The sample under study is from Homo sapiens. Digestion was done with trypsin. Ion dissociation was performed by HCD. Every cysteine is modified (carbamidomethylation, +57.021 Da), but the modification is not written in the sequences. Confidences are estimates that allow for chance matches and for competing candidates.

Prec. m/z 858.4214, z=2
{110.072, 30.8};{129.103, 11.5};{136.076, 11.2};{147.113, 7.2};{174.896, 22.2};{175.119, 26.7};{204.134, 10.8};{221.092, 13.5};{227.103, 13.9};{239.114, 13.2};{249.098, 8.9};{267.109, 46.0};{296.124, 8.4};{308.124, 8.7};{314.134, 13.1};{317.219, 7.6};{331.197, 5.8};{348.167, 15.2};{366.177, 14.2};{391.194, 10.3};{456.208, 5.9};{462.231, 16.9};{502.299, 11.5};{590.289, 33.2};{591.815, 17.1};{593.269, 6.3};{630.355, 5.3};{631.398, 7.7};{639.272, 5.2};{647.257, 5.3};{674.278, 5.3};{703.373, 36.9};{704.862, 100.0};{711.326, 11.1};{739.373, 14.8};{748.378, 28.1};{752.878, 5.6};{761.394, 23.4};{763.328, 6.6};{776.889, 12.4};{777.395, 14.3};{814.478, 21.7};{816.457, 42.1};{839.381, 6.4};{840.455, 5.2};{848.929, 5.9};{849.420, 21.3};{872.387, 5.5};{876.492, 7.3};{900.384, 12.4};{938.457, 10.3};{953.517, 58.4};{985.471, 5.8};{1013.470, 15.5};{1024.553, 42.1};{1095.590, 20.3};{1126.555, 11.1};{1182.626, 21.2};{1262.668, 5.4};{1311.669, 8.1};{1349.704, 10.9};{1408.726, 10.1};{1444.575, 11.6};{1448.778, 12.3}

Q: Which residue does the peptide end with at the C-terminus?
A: That is arginine (R).

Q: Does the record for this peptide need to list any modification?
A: No modifications to list.

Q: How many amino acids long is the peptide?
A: Residues: 16.

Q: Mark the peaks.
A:
175.119 y1 +R
391.194 y3 +SE
462.231 y4 +A
590.289 y5 +Q
703.373 y6 +I
816.457 y7 +L
953.517 y8 +H
1024.553 y9 +A
1095.590 y10 +A
1182.626 y11 +S
591.815 y11^2
1311.669 y12 +E
1408.726 y13 +P
704.862 y13^2
748.378 y14^2 +S
776.889 y15^2 +G
221.092 b2 +YG
308.124 b3 +S
763.328 b8
900.384 b9 +H
1013.470 b10 +L
1126.555 b11 +I
739.373 y14-H2O^2
674.278 b7-H2O
872.387 a9
985.471 a10
849.420 parent-H2O^2
227.103 int. PE
296.124 int. SPE-H2O
314.134 int. SPE
456.208 int. PESAA
593.269 int. PESAAH
110.072 immonium H
136.076 immonium Y
777.395 y15^2+i

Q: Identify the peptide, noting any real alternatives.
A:
1. YGSPESAAHLIQASER	confident